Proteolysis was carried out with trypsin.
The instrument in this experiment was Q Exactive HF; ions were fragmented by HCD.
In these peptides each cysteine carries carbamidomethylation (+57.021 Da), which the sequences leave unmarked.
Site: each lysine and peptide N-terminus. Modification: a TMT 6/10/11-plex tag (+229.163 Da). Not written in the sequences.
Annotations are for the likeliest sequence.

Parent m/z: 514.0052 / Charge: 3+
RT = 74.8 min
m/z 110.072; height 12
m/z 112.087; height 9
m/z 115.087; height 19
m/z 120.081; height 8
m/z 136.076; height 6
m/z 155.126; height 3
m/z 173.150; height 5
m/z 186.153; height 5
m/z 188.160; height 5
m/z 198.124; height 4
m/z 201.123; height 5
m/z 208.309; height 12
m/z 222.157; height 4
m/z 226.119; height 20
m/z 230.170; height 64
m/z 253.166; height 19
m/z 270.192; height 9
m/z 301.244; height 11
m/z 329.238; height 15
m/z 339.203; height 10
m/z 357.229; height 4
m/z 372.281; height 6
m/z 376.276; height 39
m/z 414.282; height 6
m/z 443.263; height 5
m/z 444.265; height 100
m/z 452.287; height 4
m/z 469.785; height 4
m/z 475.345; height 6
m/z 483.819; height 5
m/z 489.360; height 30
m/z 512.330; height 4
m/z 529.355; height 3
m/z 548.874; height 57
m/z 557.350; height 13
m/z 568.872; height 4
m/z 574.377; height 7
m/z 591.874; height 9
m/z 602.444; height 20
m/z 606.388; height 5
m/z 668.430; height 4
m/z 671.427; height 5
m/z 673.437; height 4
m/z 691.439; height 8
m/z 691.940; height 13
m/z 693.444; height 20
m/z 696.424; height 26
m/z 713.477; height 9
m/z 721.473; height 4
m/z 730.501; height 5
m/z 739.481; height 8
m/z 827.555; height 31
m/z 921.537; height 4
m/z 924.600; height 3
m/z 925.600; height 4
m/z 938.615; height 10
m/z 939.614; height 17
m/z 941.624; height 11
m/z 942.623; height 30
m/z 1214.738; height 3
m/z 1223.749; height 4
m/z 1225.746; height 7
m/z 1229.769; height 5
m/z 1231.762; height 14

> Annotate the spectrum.
376.28 y1; 489.36 y2; 602.44 y3; 730.50 y4; 827.56 y5; 414.28 y5^2; 548.87 y7^2; 606.39 y8^2; 329.24 b1; 444.27 b2; 557.35 b3; 357.23 b4^2; 469.79 b6^2; 713.48 y4-17; 483.82 y6-17^2; 696.42 b4-17; 921.54 b6-17; 301.24 a1; 529.36 a3; 198.12 PQ-28 internal; 226.12 PQ internal; 270.19 IR internal; 339.20 PQL internal; 452.29 PQLL internal; 112.09 immonium R-17; 230.17 whole tag

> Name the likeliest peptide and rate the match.
VDIRPQLLK (0.99)

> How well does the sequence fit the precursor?
Theoretical m/z 514.0044; mass error +1.5 ppm.

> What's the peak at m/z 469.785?
Peak m/z 469.785 -> b6^2: the first 6 residues (VDIRPQ), charge 2+.

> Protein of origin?
Heterochromatin protein 1-binding protein 3 (HP1BP3, Q5SSJ5), residues 294 to 302.

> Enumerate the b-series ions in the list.
b1, b2, b3, b4 and b6.